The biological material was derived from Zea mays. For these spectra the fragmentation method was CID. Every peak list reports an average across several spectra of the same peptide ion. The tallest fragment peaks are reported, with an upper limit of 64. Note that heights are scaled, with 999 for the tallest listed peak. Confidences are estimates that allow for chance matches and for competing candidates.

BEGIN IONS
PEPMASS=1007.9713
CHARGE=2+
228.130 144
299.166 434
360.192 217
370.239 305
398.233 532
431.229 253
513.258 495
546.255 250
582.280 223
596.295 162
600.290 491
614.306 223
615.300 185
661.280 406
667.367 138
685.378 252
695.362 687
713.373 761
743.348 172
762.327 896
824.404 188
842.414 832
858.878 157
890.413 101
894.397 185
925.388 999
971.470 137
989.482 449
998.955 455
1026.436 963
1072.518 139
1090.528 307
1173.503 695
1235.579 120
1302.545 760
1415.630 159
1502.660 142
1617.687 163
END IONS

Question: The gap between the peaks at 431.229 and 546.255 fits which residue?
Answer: The residue mass of aspartate (D) is 115.027, which matches the gap of 115.026.

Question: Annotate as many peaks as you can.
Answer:
b_3	228.130
b_4	299.166
y_3	360.192
a_5	370.239
b_5	398.233
y_4	431.229
b_6	513.258
y_5	546.255
b_7-H2O	582.280
b_7	600.290
y_6	661.280
a_8	685.378
b_8-H2O	695.362
b_8	713.373
y_7	762.327
b_9-H2O	824.404
b_9	842.414
y_15²⁺	858.878
y_16²⁺	894.397
y_8	925.388
b_10-H2O	971.470
b_10	989.482
precursor-H2O²⁺	998.955
y_9	1026.436
b_11-H2O	1072.518
b_11	1090.528
y_10	1173.503
b_12-H2O	1235.579
y_11	1302.545
y_12	1415.630
y_13	1502.660
y_14	1617.687

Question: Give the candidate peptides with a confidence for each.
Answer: AGVAVDSIEFTYTDDAGQR
Est. probability: 0.99
Could also be: none

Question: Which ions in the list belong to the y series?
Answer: y3, y4, y5, y6, y7, y8, y9, y10, y11, y12, y13, y14, y15 and y16.

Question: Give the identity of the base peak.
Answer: At m/z 925.388: y_8, corresponding to the last 8 residues (YTDDAGQR), charge 1+.

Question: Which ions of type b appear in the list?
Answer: b3, b4, b5, b6, b7, b8, b9, b10 and b11.